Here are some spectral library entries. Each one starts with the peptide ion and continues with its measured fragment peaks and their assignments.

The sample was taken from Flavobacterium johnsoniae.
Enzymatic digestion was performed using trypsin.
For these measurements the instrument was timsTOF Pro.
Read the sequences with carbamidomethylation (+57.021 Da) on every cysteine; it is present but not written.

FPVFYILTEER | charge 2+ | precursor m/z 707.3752
BEGIN PEAKS
245.130 (35) = b2
304.161 (65) = y2
316.203 (38) = a3
344.176 (26)
344.193 (63) = b3
381.209 (41)
433.197 (35) = y3
463.272 (38) = a4
473.274 (24)
477.234 (31)
481.203 (33)
491.259 (86) = b4
496.238 (23)
507.267 (75)
516.314 (35)
533.320 (25)
534.253 (86) = y4
543.294 (43)
581.323 (31)
582.308 (27)
590.299 (36)
594.369 (23)
607.832 (47)
620.334 (26)
626.332 (46) = a5
626.351 (25)
633.839 (131) = y10^2
638.833 (37)
640.363 (32)
647.336 (264) = y5
651.337 (33)
654.333 (47) = b5
662.025 (47)
667.378 (28)
670.331 (22)
673.339 (45)
679.376 (24)
759.439 (34)
760.420 (355) = y6
766.415 (63)
768.416 (38)
776.342 (35)
792.467 (31)
812.505 (42)
852.507 (25)
923.489 (404) = y7
924.464 (73)
924.574 (35)
936.442 (32)
962.576 (28)
964.557 (22)
969.003 (36)
1017.532 (26)
1018.588 (22)
1070.545 (405) = y8
1071.188 (24)
1071.529 (71)
1071.597 (39)
1073.574 (21)
1076.606 (84)
1114.631 (22)
1169.609 (101) = y9
1319.747 (21)
1413.741 (1000) = precursor
END PEAKS
How sure: 99%

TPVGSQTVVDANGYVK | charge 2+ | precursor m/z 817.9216
BEGIN PEAKS
246.185 (11) = y2
459.249 (13)
552.276 (10) = b6-18
580.311 (16) = y5
651.341 (31) = y6
671.333 (13) = b7
752.389 (11) = b8-18
766.370 (21) = y7
767.394 (34) = y15^2
770.403 (10) = b8
772.403 (12)
820.881 (17)
865.444 (28) = y8
867.434 (18)
869.471 (12) = b9
962.178 (10)
1065.552 (24) = y10
1249.646 (30)
1337.677 (22) = y13
1436.737 (44) = y14
1616.838 (78)
1634.842 (1000) = precursor
END PEAKS
How sure: 99%